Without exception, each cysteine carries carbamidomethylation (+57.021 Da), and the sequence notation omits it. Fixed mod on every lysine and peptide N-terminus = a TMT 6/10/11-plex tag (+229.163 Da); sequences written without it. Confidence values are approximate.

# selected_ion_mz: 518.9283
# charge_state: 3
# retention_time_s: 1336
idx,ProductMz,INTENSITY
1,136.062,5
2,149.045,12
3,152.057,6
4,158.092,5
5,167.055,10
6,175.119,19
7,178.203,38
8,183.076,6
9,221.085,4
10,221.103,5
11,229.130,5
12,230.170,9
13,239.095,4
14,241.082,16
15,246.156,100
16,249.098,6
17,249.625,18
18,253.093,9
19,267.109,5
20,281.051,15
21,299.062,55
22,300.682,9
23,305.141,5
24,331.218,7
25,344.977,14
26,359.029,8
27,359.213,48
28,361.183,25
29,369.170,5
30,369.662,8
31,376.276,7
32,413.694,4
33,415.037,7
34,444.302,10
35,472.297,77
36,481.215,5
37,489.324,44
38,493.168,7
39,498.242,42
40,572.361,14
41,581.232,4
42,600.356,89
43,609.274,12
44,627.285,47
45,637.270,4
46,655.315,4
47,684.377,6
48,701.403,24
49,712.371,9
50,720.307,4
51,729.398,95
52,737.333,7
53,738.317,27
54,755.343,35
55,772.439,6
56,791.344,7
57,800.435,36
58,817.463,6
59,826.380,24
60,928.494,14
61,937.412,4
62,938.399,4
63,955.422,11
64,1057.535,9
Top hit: ELQEAQEHDAR (prob. 99%)
Calculated monoisotopic mass: 1553.7637 Da; Error: -0.4 ppm; Share of listed intensity explained: 74%; Bond coverage: 10 of 10; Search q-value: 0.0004; Protein's organism: Mus musculus; Stretches of unproven order: none
Fragment annotation:
y1-NH3 158.092
y1 175.119
y2-NH3 229.130
cleaved tag 230.170
y2 246.156
internal-EH-H2O 249.098
y4²⁺ 249.625
internal-HD 253.093
internal-EH 267.109
y5-H2O²⁺ 305.141
a1 331.218
b1 359.213
y3 361.183
y6-H2O²⁺ 369.170
y6-NH3²⁺ 369.662
y7²⁺ 413.694
a2 444.302
b2 472.297
y4-NH3 481.215
y4 498.242
a3 572.361
b3 600.356
y5-H2O 609.274
y5 627.285
b9²⁺ 655.315
a4 701.403
b4-NH3 712.371
b4 729.398
y6-H2O 737.333
y6-NH3 738.317
y6 755.343
a5 772.439
b5 800.435
y7 826.380
b6 928.494
y8-H2O 937.412
y8-NH3 938.399
y8 955.422
b7 1057.535

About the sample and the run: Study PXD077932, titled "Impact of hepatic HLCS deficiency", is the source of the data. Taxon: Mus musculus. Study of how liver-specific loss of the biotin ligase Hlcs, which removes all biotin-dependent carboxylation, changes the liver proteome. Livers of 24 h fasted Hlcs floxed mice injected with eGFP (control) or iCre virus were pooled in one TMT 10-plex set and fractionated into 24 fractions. Sample details: run type: fraction series; material: liver; genotype: Hlcs floxed; time: 24 h fasted; tmt mix: eGFP-injected control and iCre-injected Hlcs liver knockout; fraction: 19. Cleavage enzyme: trypsin. Instrument used: Orbitrap Fusion Lumos. Fragmentation used: HCD.